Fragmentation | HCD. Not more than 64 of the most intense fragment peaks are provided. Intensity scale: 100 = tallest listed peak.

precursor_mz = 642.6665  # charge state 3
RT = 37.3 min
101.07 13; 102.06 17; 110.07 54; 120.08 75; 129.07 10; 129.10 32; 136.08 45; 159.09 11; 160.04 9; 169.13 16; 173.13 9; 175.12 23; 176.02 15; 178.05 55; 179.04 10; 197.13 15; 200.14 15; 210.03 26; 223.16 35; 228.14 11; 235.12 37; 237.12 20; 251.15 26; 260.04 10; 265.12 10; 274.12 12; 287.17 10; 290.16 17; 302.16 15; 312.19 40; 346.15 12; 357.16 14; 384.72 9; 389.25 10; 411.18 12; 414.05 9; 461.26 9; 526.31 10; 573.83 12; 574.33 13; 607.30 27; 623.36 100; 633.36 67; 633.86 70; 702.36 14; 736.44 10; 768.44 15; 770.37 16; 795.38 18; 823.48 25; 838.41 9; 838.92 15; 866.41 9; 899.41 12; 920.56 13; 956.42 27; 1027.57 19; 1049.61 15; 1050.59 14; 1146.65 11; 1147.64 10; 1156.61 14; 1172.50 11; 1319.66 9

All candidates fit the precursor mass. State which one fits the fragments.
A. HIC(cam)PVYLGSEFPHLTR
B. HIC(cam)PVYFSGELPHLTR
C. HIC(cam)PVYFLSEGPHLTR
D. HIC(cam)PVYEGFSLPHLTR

Option D.

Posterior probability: 0.99
Identified fragments:
102.06,immonium E
110.07,immonium H
120.08,immonium F
136.08,immonium Y
169.13,PV-CO internal
175.12,y1
197.13,PV internal
223.16,a2
235.12,PH internal
251.15,b2
312.19,y5 2+
357.16,C(cam)PV internal
389.25,y3
411.18,b3
526.31,y4
607.30,b5
623.36,y5
736.44,y6
770.37,b6
823.48,y7
838.41,y14 2+
899.41,b7
956.42,b8
1027.57,y9
1156.61,y10
1319.66,y11